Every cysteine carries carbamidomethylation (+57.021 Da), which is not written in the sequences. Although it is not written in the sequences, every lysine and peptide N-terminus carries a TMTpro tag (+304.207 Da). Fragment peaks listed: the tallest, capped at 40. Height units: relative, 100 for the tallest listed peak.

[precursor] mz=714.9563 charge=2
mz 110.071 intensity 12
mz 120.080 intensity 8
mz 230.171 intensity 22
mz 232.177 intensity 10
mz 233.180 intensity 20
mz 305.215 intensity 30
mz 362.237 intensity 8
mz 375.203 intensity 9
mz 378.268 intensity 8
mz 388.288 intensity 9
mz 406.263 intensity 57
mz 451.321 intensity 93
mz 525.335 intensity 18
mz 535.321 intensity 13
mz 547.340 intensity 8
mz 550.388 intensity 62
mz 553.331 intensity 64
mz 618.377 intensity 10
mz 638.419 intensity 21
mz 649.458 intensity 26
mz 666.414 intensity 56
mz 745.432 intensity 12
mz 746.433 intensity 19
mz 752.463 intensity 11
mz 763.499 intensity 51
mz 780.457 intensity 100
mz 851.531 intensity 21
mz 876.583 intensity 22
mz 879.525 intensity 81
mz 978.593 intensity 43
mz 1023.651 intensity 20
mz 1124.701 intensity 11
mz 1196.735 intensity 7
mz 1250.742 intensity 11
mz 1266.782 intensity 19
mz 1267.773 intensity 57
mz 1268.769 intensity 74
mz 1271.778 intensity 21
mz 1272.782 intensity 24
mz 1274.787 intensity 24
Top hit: TFINVVK
Chance of being right: 0.99
Next best: none in contention
Elemental formula: C55[13C]14H115N11[15N]4O16
Theoretical neutral mass: 1427.8997 Da
Precursor mass error: -1.2 ppm
Share of listed intensity explained: 68%
Cleavages seen: 6 of 6
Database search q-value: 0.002
Protein: Mitochondrial ornithine transporter 1 (SLC25A15, Q9Y619)
Species: Homo sapiens
Observed mass: 1427.898 Da
Order taken from the database: none
Ion assignments: b4 at 780.457, y1 at 451.321, b5 at 879.525, b2 at 553.331, y2 at 550.388, b1 at 406.263, b3 at 666.414, y4 at 763.499, b6 at 978.593, tag ion at 305.215, y3 at 649.458, y5 at 876.583, a3 at 638.419, a5 at 851.531, y6 at 1023.651, a2 at 525.335, b2-H2O at 535.321, a4 at 752.463, int. FIN at 375.203, a1 at 378.268, imm(F) at 120.080

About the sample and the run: Source species: Homo sapiens. The sample: material: cells. Digestion was done with trypsin. Precursors were fragmented using HCD.